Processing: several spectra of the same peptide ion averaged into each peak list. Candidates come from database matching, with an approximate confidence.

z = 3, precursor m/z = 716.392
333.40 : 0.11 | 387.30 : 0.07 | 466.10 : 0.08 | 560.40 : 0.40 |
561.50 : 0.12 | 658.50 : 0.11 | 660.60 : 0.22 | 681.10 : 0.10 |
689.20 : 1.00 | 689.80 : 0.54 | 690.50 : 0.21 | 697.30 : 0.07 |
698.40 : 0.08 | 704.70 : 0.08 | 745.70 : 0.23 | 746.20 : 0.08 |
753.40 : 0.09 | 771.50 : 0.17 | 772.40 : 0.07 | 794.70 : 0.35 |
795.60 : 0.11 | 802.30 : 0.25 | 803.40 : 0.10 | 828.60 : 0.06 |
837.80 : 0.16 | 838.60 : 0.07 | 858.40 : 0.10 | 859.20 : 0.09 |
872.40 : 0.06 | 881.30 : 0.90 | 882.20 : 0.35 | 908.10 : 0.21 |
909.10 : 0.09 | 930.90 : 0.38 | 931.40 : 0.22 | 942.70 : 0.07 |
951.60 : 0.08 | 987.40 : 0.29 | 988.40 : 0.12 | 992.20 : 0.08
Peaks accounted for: 333.40 -> y3, 560.40 -> y6, 689.80 -> y7, 466.10 -> y9++, 660.60 -> y12++, 689.20 -> y13++, 745.70 -> y14++, 837.80 -> y16++, 881.30 -> y17++, 930.90 -> y18++, 987.40 -> y19++, 387.30 -> b4, 658.50 -> b7, 771.50 -> b8, 828.60 -> b9, 794.70 -> b15++, 858.40 -> b17++, 908.10 -> b18++, 951.60 -> b19++, 753.40 -> b8-H2O, 942.70 -> b19-H2O++, 992.20 -> b20-H2O++, 802.30 -> y15++ or y8, 561.50 -> y6 M+1, 772.40 -> b8 M+1
Proposed sequence: SSLVSALLGEMEKLEGAVSVK
Probability correct: 99%
Modifications: none | Molecular formula: C93H163N23O32S | Cleavages seen: 13 of 20 | Species: Rattus norvegicus | Order taken from the database: A6-L7, E10-E12, K13-L14, G16-A17, V20-K21

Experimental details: organism=Rattus norvegicus. The experiment used CID for fragmentation. Expect fragment mass errors of up to 0.5 m/z.